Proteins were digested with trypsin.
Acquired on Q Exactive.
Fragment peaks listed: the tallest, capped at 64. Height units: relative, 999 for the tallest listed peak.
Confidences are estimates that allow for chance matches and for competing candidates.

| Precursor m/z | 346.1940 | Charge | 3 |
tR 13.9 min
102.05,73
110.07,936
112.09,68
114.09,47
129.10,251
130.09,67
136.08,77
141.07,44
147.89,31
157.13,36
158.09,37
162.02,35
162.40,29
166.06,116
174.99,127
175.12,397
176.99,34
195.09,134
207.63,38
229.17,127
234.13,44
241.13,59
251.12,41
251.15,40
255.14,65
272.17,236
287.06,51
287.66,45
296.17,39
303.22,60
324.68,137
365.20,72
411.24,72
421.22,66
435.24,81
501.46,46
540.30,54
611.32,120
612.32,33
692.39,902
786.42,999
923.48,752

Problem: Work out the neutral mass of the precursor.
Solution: Multiplying (m/z − 1.00728) by 3 gives a neutral mass of 1035.560 Da.

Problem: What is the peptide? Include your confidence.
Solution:
1) IHGTAERPR (0.99)

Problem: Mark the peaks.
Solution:
786.42  y7
110.07  immonium H
923.48  y8
175.12  y1
272.17  y2
195.09  int HG
611.32  y5-NH3
102.05  immonium E
365.20  y6++
411.24  y3-NH3
112.09  immonium R-NH3
255.14  y2-NH3
251.15  b2
158.09  y1-NH3

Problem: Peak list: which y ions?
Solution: y1, y2, y6, y7 and y8.

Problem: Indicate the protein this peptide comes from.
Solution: Large ribosomal subunit protein uL18 (rplR, A0A0B7H2R4, Treponema phagedenis), residues 23 to 31.

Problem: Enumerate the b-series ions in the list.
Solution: b2.